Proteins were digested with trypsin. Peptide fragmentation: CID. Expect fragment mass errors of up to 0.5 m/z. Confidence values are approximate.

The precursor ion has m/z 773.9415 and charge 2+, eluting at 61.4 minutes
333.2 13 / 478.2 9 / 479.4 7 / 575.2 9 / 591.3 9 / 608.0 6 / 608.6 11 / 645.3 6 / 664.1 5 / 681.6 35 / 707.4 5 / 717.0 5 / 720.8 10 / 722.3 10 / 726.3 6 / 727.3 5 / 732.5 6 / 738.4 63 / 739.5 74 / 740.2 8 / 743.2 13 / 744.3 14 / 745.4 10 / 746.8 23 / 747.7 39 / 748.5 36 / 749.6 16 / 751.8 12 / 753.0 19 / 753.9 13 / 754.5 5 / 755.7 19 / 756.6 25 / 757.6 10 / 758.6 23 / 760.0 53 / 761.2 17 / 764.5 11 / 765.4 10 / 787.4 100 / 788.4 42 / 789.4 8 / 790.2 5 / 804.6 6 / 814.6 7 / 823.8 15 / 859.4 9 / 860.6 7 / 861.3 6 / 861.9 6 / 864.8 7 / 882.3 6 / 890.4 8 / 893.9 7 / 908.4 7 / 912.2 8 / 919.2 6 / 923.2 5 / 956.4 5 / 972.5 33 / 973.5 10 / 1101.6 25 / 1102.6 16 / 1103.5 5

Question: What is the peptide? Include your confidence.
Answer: ANFLEK(cam)PVLGFVR
Match confidence: 0.90
Lower-ranked matches: nothing close

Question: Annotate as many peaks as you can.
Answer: y4+ (478.2), y5+ (591.3), y7+ (787.4), y8+ (972.5), y9+ (1101.6), y10++ (608.0), y11++ (681.6), y12++ (738.4), b3+ (333.2), b5+ (575.2), b8+ (956.4), b6-NH3+ (743.2), y7+ 13C (788.4), y8+ 13C (973.5), y9+ 13C (1102.6)

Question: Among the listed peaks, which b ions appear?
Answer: b3, b5 and b8.

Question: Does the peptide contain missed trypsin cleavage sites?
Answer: No, none.

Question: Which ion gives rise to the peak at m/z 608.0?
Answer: That peak, m/z 608.0, is y10++: the last 10 residues (LEKPVLGFVR), charge 2+.

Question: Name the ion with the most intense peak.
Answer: m/z 787.4: y7+, the last 7 residues (PVLGFVR), charge 1+.